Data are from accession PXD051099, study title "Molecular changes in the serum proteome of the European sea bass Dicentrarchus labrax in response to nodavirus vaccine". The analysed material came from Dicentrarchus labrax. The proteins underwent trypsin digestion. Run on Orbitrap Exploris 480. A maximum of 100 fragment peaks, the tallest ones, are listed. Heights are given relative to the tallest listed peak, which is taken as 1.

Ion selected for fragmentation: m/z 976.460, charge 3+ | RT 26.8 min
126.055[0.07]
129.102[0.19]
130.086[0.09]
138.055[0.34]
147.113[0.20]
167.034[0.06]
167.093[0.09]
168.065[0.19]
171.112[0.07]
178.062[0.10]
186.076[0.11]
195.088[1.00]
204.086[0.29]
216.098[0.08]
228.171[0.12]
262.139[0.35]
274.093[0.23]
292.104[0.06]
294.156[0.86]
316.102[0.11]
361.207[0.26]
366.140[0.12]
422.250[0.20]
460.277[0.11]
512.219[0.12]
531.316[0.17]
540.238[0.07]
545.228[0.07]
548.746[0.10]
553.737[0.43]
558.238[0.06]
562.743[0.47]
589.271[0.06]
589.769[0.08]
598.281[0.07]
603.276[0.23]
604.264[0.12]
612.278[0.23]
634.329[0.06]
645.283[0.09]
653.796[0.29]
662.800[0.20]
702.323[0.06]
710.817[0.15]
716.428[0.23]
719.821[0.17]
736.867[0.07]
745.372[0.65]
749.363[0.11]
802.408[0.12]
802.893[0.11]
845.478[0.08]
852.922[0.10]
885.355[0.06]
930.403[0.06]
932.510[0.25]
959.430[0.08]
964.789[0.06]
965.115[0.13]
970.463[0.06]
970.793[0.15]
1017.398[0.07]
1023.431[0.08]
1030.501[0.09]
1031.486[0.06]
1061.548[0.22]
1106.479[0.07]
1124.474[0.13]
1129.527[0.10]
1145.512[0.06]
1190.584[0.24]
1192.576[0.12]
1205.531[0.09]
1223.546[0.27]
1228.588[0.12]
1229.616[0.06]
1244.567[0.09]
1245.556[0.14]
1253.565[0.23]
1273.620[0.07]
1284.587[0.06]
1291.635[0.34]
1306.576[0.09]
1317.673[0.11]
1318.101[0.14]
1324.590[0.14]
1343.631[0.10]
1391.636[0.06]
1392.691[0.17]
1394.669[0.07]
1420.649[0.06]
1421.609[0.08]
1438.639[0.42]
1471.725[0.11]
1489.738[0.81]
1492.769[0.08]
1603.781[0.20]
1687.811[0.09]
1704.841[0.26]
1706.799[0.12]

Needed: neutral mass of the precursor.
2926.358 Da = 3 × (m/z − 1.00728).

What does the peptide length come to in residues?
27 amino acid residues.

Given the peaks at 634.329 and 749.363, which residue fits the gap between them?
That is a gap of 115.034, so it matches aspartate (D) (residue mass 115.027).

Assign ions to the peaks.
* 147.113 = y1
* 262.139 = y2
* 361.207 = y3
* 460.277 = y4
* 531.316 = y5
* 716.428 = y7
* 845.478 = y8
* 932.510 = y9
* 1061.548 = y10
* 1190.584 = y11
* 1291.635 = y12
* 1392.691 = y13
* 1489.738 = y14
* 745.372 = y14²⁺
* 1603.781 = y15
* 1704.841 = y16
* 852.922 = y16²⁺
* 1253.565 = y23²⁺
* 195.088 = b2
* 294.156 = b3
* 422.250 = b4
* 634.329 = b6
* 749.363 = b7
* 1023.431 = b9
* 512.219 = b9²⁺
* 1124.474 = b10
* 562.743 = b10²⁺
* 1223.546 = b11
* 612.278 = b11²⁺
* 1324.590 = b12
* 662.800 = b12²⁺
* 1438.639 = b13
* 719.821 = b13²⁺
* 1106.479 = b20²⁺
* 129.102 = y1-H2O
* 130.086 = y1-NH3
* 1273.620 = y12-H2O
* 1471.725 = y14-H2O
* 736.867 = y14-NH3²⁺
* 1687.811 = y16-NH3
* 1244.567 = y23-H2O²⁺
* 553.737 = b10-H2O²⁺
* 1205.531 = b11-H2O
* 603.276 = b11-H2O²⁺
* 1306.576 = b12-H2O
* 653.796 = b12-H2O²⁺
* 1421.609 = b13-NH3
* 710.817 = b13-H2O²⁺
* 167.093 = a2
* 970.463 = p-H2O³⁺
* 970.793 = p-NH3³⁺
* 171.112 = int AV
* 216.098 = int NT
* 228.171 = int VK
* 558.238 = int PTTEE

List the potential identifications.
GHVKPDDC[+57.0215]NTVTNPTTEESEGKAVVDK
Posterior probability: 0.99